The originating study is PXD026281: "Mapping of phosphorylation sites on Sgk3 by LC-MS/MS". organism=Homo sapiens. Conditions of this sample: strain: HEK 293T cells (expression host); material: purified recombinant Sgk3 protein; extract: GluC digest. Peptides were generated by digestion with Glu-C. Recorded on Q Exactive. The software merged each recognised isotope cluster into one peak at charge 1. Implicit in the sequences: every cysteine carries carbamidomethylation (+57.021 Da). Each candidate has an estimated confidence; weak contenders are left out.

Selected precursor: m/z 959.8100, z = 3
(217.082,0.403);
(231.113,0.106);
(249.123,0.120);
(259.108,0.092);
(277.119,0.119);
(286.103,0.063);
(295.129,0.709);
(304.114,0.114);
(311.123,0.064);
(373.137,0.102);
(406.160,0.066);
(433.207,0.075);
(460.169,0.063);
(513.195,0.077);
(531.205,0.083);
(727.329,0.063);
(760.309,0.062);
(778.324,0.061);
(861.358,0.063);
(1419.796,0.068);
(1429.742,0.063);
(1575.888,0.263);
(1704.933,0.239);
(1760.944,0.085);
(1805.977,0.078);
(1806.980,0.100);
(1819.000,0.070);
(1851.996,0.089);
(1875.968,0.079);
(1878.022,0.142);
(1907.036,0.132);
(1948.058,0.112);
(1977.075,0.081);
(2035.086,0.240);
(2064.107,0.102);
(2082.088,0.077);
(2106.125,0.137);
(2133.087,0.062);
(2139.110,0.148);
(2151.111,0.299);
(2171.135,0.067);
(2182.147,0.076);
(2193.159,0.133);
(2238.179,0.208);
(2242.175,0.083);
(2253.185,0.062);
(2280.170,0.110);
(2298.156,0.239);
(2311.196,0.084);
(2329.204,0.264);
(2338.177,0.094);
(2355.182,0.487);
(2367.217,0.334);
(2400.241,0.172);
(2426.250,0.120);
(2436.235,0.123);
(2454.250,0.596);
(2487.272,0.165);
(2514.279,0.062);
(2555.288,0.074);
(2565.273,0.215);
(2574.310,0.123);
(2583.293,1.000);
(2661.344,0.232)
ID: TDSSSASAATPSKKKSLIDQFFGVEFE
Match confidence: 0.99
Molecular formula: C127H197N31O45
Cleavages seen: 15 of 26
Source protein: Ubiquitin carboxyl-terminal hydrolase 14 (USP14, P54578)
Position in protein: 226-252
Species: Homo sapiens
Order not shown by the fragments: T1-D2, T10-I18, Q20-F21, F26-E27
Interpreted peaks: 295.13 -> y2, 727.33 -> y6, 2171.14 -> y19, 2242.18 -> y20, 2329.20 -> y21, 2400.24 -> y22, 2487.27 -> y23, 2574.31 -> y24, 2661.34 -> y25, 217.08 -> b2, 304.11 -> b3, 778.32 -> b9, 1760.94 -> b18, 1875.97 -> b19, 2151.11 -> b21, 2298.16 -> b22, 2355.18 -> b23, 2454.25 -> b24, 2583.29 -> b25, 277.12 -> y2-H2O, 406.16 -> y3-H2O, 2082.09 -> y18-H2O, 2311.20 -> y21-H2O, 286.10 -> b3-H2O, 373.14 -> b4-H2O, 460.17 -> b5-H2O, 531.21 -> b6-H2O, 760.31 -> b9-H2O, 861.36 -> b10-H2O, 2133.09 -> b21-H2O, 2436.24 -> b24-H2O, 2565.27 -> b25-H2O, 2426.25 -> a24, 2555.29 -> a25, 433.21 -> internal FGVE